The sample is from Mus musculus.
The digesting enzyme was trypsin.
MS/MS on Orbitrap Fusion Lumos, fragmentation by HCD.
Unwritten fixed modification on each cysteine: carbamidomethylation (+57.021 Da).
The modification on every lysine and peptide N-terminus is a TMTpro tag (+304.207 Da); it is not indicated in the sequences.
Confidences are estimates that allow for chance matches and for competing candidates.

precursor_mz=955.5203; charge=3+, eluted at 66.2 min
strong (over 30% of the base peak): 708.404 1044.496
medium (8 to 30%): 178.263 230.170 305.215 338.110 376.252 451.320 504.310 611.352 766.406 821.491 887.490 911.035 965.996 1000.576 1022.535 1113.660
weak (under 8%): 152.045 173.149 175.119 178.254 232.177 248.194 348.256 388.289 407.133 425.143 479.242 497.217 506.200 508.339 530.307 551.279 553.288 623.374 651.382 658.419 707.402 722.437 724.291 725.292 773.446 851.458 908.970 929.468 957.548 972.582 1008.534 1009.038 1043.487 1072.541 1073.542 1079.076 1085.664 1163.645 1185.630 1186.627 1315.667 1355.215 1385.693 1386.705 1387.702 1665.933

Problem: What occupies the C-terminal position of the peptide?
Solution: Lysine (K).

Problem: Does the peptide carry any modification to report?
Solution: None.

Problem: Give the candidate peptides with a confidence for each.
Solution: {"AQFDYDPQKDNLIPCK": "99%"}

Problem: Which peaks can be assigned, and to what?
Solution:
ion	m/z
y1 +K	451.320
y2 +C	611.352
y3 +P	708.404
y4 +I	821.491
y7 +DNL	1163.645
y10^2+ +PQK	911.035
b1 +A	376.252
b2 +Q	504.310
b3 +F	651.382
b4 +D	766.406
b5 +Y	929.468
b6 +D	1044.496
b9^2+ +PQK	851.458
b10^2+ +D	908.970
b11^2+ +N	965.996
b12^2+ +L	1022.535
b13^2+ +I	1079.076
a1	348.256
int. PQK	658.419
int. DPQK	773.446
int. PQKDN	887.490
int. PQKDNL	1000.576
tag ion	305.215

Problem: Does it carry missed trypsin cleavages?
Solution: The sequence shows 1: after K9.

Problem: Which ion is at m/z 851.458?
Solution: That peak, m/z 851.458, is b9^2+: the first 9 residues (AQFDYDPQK), charge 2+.

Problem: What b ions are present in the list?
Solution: b1, b2, b3, b4, b5, b6, b9, b10, b11, b12 and b13.

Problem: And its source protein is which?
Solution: 55 kDa erythrocyte membrane protein (Mpp1, P70290), residues 165 to 180.